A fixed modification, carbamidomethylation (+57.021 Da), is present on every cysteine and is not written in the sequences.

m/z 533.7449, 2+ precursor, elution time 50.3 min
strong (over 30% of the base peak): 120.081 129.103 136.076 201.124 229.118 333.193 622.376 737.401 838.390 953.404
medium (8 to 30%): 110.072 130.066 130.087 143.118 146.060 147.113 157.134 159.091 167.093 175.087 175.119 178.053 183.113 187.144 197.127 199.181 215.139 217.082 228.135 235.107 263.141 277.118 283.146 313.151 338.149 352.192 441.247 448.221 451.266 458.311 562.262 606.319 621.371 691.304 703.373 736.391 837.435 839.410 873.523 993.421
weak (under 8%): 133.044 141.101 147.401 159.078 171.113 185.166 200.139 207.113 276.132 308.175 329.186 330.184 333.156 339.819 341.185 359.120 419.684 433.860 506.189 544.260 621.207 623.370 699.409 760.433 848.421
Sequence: IDFENDWK
Confidence in the match: 99%
Lower-ranked matches: nothing close
Mods: none
Monoisotopic mass: 1065.4767 Da
Intensity explained: 40%
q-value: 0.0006
Organism: Danio rerio
Order not fixed by the main ion series: none
Matched peaks: 120.08 [immonium F]; 129.10 [y1-18]; 130.09 [y1-17]; 147.11 [y1]; 159.09 [immonium W]; 201.12 [a2]; 229.12 [b2]; 333.19 [y2]; 359.12 [int. END]; 419.68 [y6^2+]; 448.22 [y3]; 506.19 [int. DFEN]; 544.26 [y4-18]; 562.26 [y4]; 691.30 [y5]; 953.40 [y7]

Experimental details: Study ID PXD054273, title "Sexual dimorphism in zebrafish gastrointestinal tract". The sample was taken from Danio rerio. Conditions of this sample: material: gastrointestinal tract. The enzyme used for digestion was trypsin. Precursors were fragmented using HCD; instrument: Q Exactive HF.